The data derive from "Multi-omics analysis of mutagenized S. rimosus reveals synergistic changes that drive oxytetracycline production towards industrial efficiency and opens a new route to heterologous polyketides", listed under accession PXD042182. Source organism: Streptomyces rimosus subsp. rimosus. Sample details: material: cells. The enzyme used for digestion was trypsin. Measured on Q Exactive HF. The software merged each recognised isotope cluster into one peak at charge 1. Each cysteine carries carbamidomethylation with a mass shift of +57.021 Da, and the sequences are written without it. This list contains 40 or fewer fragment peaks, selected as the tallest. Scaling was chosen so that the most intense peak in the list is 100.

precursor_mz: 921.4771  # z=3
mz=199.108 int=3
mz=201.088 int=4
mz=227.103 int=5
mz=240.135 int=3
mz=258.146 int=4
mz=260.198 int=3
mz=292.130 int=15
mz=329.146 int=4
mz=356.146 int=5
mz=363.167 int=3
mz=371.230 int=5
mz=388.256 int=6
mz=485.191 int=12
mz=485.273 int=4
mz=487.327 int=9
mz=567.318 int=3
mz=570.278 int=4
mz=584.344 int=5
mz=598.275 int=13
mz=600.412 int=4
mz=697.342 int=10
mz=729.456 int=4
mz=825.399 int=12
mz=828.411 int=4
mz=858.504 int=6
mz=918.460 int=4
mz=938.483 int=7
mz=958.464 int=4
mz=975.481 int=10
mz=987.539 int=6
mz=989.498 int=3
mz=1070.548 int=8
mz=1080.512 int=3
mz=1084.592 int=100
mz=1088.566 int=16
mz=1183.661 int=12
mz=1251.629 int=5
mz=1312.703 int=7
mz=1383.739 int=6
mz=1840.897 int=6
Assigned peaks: y2 at 260.198 | y3 at 388.256 | y4 at 487.327 | y5 at 600.412 | y6 at 729.456 | y8 at 987.539 | y9 at 1084.592 | y10 at 1183.661 | y11 at 1312.703 | y12 at 1383.739 | b3 at 258.146 | b4 at 371.230 | b5 at 485.273 | b6 at 584.344 | b8 at 828.411 | b9 at 975.481 | b10 at 1088.566 | b11 at 1251.629 | b3-H2O at 240.135 | b6-NH3 at 567.318 | b10-H2O at 1070.548 | int. PE-CO at 199.108 | int. AE at 201.088 | int. PE at 227.103 | int. YQ at 292.130 | int. QAE at 329.146 | int. PEE at 356.146 | int. YQA at 363.167 | int. PEEE at 485.191 | int. PEEEI at 598.275 | int. PEEEIV at 697.342
Likeliest peptide: AVSLNVEDFIYQAEVPEEEIVQIK
Confidence: confident, 99%
Alternatives: nothing close
Modifications: none | Theoretical neutral mass: 2761.4062 Da | Error: +1.2 ppm | Cleavages seen: 18 of 23 | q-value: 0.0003 | From protein: Transcription termination/antitermination protein NusG (nusG, A0ABY3Z3M6) | Location: 133-156 | Organism: Streptomyces rimosus